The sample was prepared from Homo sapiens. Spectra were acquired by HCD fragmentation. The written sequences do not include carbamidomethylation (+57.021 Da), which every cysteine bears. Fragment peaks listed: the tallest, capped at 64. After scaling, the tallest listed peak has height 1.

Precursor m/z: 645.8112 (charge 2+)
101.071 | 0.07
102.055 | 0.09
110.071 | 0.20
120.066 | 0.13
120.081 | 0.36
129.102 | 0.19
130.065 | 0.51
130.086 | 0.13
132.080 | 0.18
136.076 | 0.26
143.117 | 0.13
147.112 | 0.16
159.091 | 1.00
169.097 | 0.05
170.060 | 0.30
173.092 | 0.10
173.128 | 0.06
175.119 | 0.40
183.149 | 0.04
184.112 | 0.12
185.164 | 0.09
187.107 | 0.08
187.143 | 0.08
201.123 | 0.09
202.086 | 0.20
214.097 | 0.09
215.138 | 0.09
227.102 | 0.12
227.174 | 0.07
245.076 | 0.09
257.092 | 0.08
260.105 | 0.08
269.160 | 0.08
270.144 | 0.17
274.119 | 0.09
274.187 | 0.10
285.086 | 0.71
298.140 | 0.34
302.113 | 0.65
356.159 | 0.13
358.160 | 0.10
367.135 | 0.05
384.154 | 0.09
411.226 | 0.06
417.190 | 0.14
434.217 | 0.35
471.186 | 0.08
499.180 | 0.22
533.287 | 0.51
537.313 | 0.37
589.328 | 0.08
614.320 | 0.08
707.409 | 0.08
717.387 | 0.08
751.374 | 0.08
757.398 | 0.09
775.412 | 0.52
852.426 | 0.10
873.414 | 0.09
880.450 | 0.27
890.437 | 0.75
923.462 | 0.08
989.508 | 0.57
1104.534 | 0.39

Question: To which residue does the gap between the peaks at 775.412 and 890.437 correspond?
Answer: Peak-to-peak difference 115.025; matches aspartate (D), residue mass 115.027.

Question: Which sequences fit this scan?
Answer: WDVDELVCVR
Assignment confidence: 99%

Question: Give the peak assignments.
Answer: 102.055 (immonium E), 159.091 (immonium W), 175.119 (y1), 245.076 (DE internal), 260.105 (VC internal), 274.119 (a2), 274.187 (y2), 302.113 (b2), 358.160 (DEL internal), 417.190 (y3-NH3), 434.217 (y3), 533.287 (y4), 757.398 (y6-H2O), 775.412 (y6), 873.414 (y7-NH3), 890.437 (y7), 989.508 (y8), 1104.534 (y9)

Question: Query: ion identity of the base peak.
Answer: m/z 159.091 is labelled immonium W, which refers to the immonium ion of tryptophan.

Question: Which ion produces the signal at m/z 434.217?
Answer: Peak at m/z 434.217, assigned y3: the last 3 residues (CVR), charge 1+.